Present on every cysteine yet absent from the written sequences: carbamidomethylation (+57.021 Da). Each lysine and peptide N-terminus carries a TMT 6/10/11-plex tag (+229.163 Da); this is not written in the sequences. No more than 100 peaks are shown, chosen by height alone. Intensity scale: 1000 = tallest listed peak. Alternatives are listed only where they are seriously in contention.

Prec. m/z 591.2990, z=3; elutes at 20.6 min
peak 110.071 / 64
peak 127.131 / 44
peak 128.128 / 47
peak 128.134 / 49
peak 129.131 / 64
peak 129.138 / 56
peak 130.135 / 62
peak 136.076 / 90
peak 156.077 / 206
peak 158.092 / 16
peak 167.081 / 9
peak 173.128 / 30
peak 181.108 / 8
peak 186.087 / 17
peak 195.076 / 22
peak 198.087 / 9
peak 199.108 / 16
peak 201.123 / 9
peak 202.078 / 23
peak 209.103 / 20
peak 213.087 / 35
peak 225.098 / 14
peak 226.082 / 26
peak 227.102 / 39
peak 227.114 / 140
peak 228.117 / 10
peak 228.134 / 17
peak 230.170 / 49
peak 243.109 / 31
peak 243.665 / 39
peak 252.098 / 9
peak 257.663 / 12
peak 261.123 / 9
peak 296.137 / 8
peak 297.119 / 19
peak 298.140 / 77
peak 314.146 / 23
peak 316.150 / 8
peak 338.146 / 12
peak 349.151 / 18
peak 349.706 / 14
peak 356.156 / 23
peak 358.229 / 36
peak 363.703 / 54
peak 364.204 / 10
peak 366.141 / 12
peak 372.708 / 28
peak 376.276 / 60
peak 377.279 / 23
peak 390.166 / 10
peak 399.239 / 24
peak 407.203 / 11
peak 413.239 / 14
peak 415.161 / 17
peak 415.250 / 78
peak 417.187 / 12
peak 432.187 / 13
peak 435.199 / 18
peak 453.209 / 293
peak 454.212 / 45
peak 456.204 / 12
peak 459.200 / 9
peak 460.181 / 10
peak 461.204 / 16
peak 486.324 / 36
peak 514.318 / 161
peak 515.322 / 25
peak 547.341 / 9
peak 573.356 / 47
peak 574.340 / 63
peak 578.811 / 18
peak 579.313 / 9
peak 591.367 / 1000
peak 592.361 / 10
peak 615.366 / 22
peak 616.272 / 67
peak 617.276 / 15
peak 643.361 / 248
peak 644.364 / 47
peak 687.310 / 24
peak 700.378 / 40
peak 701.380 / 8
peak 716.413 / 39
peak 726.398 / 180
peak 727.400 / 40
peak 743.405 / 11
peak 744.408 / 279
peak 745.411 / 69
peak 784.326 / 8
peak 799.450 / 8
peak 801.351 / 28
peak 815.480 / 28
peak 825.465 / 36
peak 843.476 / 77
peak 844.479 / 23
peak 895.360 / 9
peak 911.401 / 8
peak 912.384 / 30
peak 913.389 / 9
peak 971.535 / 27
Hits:
- QGVETVQNAYPEAH, probability 99%
Modifications: only the fixed ones | Molecular formula: C74[13C]4H119N20[15N]O26 | Mass error: +0.7 ppm | Cleavages seen: 13 of 13 | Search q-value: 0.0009 | Protein match: Uracil phosphoribosyltransferase (EU348_05710, A0A411DK23) | Position in protein: 169-182 | Precursor neutral mass: 1770.875 Da | Termini: one end was not made by the enzyme
Fragment annotation: 110.071 [imm. H], 127.131 [tag reporter], 128.128 [tag reporter], 128.134 [tag reporter], 129.131 [tag reporter], 129.138 [tag reporter], 130.135 [tag reporter], 136.076 [imm. Y], 156.077 [y1], 158.092 [NA-CO internal], 173.128 [TV-CO internal], 186.087 [NA internal], 199.108 [PE-CO internal], 201.123 [TV internal], 209.103 [y2-H2O], 227.102 [PE internal], 227.114 [y2], 228.117 [y2 isotope], 228.134 [VQ internal], 230.170 [tag ion], 243.109 [QN internal], 261.123 [YP internal], 298.140 [PEA internal], 314.146 [QNA internal], 338.146 [y3-H2O], 349.151 [NAY internal], 356.156 [y3], 358.229 [b1], 390.166 [YPE internal], 415.250 [b2], 435.199 [y4-H2O], 453.209 [y4], 454.212 [y4 isotope], 456.204 [y8-H2O++], 461.204 [AYPE internal], 486.324 [a3], 514.318 [b3], 515.322 [b3 isotope], 615.366 [a4], 616.272 [y5], 617.276 [y5 isotope], 643.361 [b4], 644.364 [b4 isotope], 687.310 [y6], 716.413 [a5], 726.398 [b5-H2O], 727.400 [b5-H2O isotope], 744.408 [b5], 745.411 [b5 isotope], 784.326 [y7-NH3], 801.351 [y7], 815.480 [a6], 825.465 [b6-H2O], 843.476 [b6], 844.479 [b6 isotope], 911.401 [y8-H2O], 912.384 [y8-NH3], 913.389 [y8-NH3 isotope], 971.535 [b7]

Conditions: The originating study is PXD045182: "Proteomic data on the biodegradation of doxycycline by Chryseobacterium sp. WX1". The material is from Chryseobacterium sp. P567. The enzyme used for digestion was trypsin. Run on Orbitrap Exploris 480, fragmented with HCD.